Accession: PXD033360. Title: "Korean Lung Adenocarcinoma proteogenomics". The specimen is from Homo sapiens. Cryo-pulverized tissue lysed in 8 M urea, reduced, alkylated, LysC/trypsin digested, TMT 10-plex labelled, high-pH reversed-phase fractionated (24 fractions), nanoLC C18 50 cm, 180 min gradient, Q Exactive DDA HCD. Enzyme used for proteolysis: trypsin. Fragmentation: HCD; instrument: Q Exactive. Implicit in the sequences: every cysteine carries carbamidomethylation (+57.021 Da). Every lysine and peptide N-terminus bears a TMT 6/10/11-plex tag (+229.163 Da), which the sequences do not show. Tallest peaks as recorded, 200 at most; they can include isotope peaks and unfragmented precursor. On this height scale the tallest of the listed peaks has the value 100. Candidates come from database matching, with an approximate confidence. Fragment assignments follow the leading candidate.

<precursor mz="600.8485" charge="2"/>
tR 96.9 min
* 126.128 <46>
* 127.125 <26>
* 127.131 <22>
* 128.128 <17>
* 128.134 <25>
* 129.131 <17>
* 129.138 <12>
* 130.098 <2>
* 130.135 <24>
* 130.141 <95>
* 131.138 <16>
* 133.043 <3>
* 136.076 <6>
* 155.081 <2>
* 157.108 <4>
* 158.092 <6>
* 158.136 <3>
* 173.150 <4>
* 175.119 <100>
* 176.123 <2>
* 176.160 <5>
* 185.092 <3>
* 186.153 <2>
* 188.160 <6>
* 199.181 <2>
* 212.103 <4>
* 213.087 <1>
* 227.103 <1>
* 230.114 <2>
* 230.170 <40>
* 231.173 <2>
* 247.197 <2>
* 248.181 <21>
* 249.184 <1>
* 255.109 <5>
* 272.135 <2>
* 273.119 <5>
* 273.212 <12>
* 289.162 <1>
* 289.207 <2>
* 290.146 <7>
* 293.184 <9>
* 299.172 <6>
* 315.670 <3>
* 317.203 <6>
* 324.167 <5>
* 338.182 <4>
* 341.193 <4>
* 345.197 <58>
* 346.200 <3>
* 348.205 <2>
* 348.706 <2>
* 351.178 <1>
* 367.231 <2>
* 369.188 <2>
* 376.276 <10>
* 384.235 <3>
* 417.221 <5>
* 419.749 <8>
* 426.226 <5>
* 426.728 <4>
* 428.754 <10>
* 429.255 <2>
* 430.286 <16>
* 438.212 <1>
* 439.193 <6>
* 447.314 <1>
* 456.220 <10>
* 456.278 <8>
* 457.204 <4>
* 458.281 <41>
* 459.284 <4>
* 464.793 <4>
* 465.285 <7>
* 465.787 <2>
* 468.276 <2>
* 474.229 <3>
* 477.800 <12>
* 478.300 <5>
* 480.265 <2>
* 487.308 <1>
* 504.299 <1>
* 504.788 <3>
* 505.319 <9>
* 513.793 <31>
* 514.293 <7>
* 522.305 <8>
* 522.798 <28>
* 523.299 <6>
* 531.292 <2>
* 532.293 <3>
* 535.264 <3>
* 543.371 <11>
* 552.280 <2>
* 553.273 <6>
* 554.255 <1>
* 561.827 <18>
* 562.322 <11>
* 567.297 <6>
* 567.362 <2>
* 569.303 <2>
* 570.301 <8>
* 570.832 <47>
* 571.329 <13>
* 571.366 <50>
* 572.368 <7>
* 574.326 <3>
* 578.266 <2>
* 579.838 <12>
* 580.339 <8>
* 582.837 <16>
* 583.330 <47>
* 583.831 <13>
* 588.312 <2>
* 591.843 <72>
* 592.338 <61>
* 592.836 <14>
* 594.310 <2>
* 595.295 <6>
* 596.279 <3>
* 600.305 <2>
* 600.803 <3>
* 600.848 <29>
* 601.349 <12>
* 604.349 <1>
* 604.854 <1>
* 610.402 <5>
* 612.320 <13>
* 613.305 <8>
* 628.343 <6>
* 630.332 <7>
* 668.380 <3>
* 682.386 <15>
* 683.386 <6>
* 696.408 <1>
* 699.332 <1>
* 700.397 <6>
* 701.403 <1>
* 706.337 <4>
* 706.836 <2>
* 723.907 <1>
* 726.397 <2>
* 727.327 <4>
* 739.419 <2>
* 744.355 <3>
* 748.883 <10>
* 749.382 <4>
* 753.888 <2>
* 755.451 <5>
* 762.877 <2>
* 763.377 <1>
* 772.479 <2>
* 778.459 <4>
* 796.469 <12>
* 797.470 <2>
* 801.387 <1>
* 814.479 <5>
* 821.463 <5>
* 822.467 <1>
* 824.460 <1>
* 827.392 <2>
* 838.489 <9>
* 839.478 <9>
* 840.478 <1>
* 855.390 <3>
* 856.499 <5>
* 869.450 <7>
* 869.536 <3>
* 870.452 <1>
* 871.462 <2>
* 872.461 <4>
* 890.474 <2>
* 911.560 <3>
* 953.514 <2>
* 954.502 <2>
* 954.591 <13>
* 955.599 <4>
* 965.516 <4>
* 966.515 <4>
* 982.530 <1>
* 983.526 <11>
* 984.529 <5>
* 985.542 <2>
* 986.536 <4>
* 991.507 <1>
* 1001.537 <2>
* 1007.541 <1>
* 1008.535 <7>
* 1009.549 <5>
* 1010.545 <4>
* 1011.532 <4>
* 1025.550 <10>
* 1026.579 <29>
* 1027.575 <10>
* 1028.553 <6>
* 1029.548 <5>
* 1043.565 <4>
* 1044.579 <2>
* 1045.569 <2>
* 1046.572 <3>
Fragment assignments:
- 126.13: reporter ion
- 127.13: reporter ion
- 127.13: reporter ion
- 128.13: reporter ion
- 128.13: reporter ion
- 129.13: reporter ion
- 129.14: reporter ion
- 130.14: reporter ion
- 130.14: reporter ion
- 131.14: reporter ion
- 157.11: y1-H2O
- 158.09: y1-NH3
- 175.12: y1
- 176.12: y1 13C
- 185.09: internal-PS
- 230.17: intact tag
- 231.17: intact tag 13C
- 272.14: y2-H2O
- 273.12: y2-NH3
- 290.15: y2
- 315.67: y5²⁺
- 317.20: a1
- 341.19: internal-PSR
- 345.20: b1
- 346.20: b1 13C
- 419.75: y7-H2O²⁺
- 428.75: y7²⁺
- 429.26: y7²⁺ 13C
- 430.29: a2
- 456.22: internal-PSRD
- 456.28: b6²⁺
- 458.28: b2
- 459.28: b2 13C
- 504.79: b7-H2O²⁺
- 513.79: b7²⁺
- 514.29: b7²⁺ 13C
- 543.37: a3
- 571.37: b3
- 572.37: b3 13C
- 591.84: parent-H2O²⁺
- 600.85: parent²⁺
- 601.35: parent²⁺ 13C
- 612.32: y5-H2O
- 613.31: y5-NH3
- 630.33: y5
- 726.40: y6-NH3
- 755.45: b5
- 838.49: y7-H2O
- 839.48: y7-NH3
- 840.48: y7-NH3 13C
- 856.50: y7
- 911.56: b6
- 1026.58: b7
- 1027.58: b7 13C
What it could be: {"DLLPSRDR": "highly likely"}
Modified residues: only the fixed ones
Monoisotopic mass: 1199.6825 Da
Precursor error: -0.1 ppm
Intensity explained: 54%
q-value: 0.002
From protein: Fibrinogen alpha chain (FGA, P02671)
Organism: Homo sapiens
Neutral mass: 1199.682 Da
Order taken from the database: P4-S5